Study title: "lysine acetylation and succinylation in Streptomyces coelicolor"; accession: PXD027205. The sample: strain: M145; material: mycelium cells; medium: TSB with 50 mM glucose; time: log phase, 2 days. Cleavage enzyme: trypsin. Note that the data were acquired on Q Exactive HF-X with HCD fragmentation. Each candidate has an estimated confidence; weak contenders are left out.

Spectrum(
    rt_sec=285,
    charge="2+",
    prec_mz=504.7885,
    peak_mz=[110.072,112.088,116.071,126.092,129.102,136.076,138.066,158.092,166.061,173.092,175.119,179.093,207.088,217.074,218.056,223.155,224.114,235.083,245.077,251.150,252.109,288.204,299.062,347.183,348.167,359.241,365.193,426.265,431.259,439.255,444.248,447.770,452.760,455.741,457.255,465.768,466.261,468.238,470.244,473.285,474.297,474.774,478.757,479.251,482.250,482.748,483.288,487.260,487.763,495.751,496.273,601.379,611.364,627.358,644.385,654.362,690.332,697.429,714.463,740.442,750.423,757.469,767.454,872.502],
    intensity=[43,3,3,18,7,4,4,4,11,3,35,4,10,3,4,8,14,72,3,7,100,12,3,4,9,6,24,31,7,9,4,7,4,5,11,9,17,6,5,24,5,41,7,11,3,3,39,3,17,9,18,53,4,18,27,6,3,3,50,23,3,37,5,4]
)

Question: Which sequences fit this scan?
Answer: NHIK[Carbamyl]NAIR (0.90)

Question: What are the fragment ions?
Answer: imm. H 110.072, imm. R-NH3 112.088, y1-NH3 158.092, y1 175.119, int(HI-CO) 223.155, a2 224.114, b2-NH3 235.083, int(HI) 251.150, b2 252.109, y2 288.204, b3-H2O 347.183, b3-NH3 348.167, y3 359.241, b3 365.193, y7-NH3²⁺ 439.255, y7²⁺ 447.770, y4 473.285, precursor-NH3²⁺ 496.273, y5-NH3 627.358, y5 644.385, y6-NH3 740.442, y6 757.469

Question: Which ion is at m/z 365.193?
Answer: Assignment for m/z 365.193: b3, i.e. the first 3 residues (NHI), charge 1+.

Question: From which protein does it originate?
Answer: Sulfurtransferase (cysA, Q8CJU5), residues 37 to 44.

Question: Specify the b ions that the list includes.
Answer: b2 and b3.

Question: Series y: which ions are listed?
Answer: y1, y2, y3, y4, y5, y6 and y7.